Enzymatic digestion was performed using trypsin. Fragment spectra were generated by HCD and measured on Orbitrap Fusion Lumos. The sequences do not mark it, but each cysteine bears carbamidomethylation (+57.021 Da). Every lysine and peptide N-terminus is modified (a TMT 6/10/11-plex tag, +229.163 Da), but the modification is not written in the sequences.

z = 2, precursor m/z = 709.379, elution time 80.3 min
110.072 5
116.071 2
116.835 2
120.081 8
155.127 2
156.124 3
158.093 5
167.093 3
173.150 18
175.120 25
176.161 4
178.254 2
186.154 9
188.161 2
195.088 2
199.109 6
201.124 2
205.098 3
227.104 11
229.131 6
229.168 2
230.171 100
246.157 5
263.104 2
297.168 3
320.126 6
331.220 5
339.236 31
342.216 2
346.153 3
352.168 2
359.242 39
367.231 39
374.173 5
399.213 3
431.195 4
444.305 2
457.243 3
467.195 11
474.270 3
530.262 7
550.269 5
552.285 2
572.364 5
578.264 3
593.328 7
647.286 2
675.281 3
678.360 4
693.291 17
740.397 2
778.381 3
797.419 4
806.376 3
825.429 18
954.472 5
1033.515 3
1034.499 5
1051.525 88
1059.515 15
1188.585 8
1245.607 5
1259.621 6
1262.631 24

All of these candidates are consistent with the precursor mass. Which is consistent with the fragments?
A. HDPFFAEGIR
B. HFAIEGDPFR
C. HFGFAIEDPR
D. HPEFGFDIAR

Answer: D (HPEFGFDIAR). Matched b and y ions: 4 for A, 3 for B, 3 for C and 15 for D.

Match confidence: firm
Annotated peaks: 110.072 [H immonium]; 120.081 [F immonium]; 158.093 [y1-NH3]; 175.120 [y1]; 199.109 [int PE-CO]; 205.098 [int FG]; 227.104 [int PE]; 229.131 [y2-NH3]; 230.171 [tag ion]; 246.157 [y2]; 263.104 [int FD]; 320.126 [int GFD]; 339.236 [a1]; 342.216 [y3-NH3]; 352.168 [int FGF]; 359.242 [y3]; 367.231 [b1]; 374.173 [int PEF]; 399.213 [b5(2+)]; 431.195 [int PEFG]; 457.243 [y4-NH3]; 467.195 [int FGFD]; 474.270 [y4]; 530.262 [b7(2+)]; 578.264 [int PEFGF]; 593.328 [b3]; 678.360 [y6]; 693.291 [int PEFGFD]; 740.397 [b4]; 797.419 [b5]; 825.429 [y7]; 954.472 [y8]; 1033.515 [y9-H2O]; 1034.499 [y9-NH3]; 1051.525 [y9]; 1059.515 [b7]